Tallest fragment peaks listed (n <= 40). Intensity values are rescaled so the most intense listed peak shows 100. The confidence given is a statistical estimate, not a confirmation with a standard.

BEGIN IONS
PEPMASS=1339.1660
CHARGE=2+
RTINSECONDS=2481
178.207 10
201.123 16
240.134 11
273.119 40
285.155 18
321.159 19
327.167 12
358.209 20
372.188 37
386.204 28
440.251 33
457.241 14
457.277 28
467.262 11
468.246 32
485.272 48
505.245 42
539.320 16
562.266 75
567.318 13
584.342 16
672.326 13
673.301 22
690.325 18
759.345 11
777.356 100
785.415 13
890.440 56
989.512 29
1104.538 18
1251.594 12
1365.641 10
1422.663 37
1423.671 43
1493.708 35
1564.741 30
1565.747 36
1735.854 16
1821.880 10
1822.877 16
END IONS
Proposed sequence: VTGNIVNSASGLAAGNFDVLSQGPSC(pam)K
ID confidence: 0.75
Annotated peaks:
mz,ion
777.36,y7
562.27,y5
890.44,y8
485.27,b5
1423.67,y13 isotope
505.25,y4
273.12,TGN internal
372.19,b4
1422.66,y13
1565.75,y15 isotope
1493.71,y14
468.25,b5-NH3
1564.74,y15
989.51,y9
386.20,TGNI internal
457.28,a5
673.30,y6-NH3
321.16,y2
690.33,y6
285.16,GNI internal
1104.54,y10
584.34,b6
201.12,b2
1822.88,y18 isotope
785.42,b8
567.32,b6-NH3
1251.59,y11
467.26,b5-H2O
240.13,b3-H2O
759.35,y7-H2O
1821.88,y18
1365.64,y12

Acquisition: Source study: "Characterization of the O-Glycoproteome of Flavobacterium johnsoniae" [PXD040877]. The sample comes from Flavobacterium johnsoniae UW101. Digested with trypsin. Tandem mass spectra were obtained on Orbitrap Fusion Lumos.